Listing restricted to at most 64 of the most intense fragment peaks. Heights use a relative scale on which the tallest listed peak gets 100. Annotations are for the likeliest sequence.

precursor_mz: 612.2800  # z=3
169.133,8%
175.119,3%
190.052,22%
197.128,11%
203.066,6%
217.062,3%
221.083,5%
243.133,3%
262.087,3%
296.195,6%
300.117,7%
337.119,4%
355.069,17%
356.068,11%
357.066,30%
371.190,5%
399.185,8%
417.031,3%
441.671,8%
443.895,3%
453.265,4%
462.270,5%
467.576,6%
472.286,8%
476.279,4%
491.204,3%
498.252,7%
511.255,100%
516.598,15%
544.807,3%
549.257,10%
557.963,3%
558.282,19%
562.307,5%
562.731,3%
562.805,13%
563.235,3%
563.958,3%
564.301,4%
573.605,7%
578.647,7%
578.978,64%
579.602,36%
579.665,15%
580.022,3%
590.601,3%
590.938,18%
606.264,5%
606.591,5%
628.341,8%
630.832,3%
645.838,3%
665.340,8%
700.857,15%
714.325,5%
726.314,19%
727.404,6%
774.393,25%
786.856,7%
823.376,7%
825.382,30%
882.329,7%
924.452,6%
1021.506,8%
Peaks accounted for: 476.279 [y6++] | 544.807 [y7++] | 630.832 [y9++] | 714.325 [y10++] | 823.376 [y12++] | 549.257 [y12+++] | 190.052 [b1] | 337.119 [b2] | 665.340 [y10-H3PO4++] | 700.857 [y11-H3PO4++] | 774.393 [y12-H3PO4++] | 579.602 [precursor-H3PO4+++] | 590.938 [precursor-CH4SO+++] | 606.264 [precursor-H2O+++] | 606.591 [precursor-NH3+++]
Possible sequences:
#1 [Acetyl]-M[Oxidation]FAS[Phospho]GDHSRDAAK[iTRAQ8plex] (0.90)
Formula: C66[13C]7H116N22[15N]O28PS | Error: +8.6 ppm | Matched intensity: 24% | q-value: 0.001 | Species: Phaeodactylum tricornutum | Residues the ladder does not order: G5-D6, S8-K13

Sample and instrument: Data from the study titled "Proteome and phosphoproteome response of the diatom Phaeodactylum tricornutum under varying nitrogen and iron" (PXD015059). The sample was obtained from Phaeodactylum tricornutum. The sample: material: cells. Digestion of the proteins employed trypsin. Source instrument: LTQ Orbitrap Velos.